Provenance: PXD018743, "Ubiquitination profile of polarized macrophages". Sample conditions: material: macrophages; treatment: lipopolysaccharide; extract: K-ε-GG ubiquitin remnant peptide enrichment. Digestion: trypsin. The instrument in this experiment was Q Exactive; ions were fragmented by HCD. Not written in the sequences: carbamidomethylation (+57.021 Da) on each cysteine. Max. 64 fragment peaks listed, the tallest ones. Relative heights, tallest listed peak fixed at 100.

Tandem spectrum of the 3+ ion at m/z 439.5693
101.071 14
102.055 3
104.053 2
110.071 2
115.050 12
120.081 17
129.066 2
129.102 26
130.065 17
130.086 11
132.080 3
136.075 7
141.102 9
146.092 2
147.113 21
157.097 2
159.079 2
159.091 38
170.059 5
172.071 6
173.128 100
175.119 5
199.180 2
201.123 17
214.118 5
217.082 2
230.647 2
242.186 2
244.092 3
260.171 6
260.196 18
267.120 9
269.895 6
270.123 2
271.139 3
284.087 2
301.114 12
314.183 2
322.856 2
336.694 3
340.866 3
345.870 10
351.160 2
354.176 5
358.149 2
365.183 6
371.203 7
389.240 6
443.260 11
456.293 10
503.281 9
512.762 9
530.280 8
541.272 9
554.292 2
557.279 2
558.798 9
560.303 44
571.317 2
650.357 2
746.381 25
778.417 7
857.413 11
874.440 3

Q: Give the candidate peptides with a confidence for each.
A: SLK(+114.04)QWGNELK, 0.99

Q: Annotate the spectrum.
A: 173.128 [a2]; 560.303 [y5]; 159.091 [imm(W)]; 129.102 [y1-18]; 746.381 [y6]; 147.113 [y1]; 260.196 [y2]; 201.123 [b2]; 101.071 [imm(Q)]; 301.114 [GNE internal]; 857.413 [y7-17]; 443.260 [b3]; 130.086 [y1-17]; 558.798 [y8^2+]; 503.281 [y4]; 371.203 [K(+114.04)Q internal]; 389.240 [y3]; 365.183 [y6-17^2+]; 172.071 [GN internal]; 102.055 [imm(E)]; 874.440 [y7]; 244.092 [NE internal]; 554.292 [b4-17]; 557.279 [K(+114.04)QW internal]; 358.149 [WGN internal]; 571.317 [b4]; 242.186 [y2-18]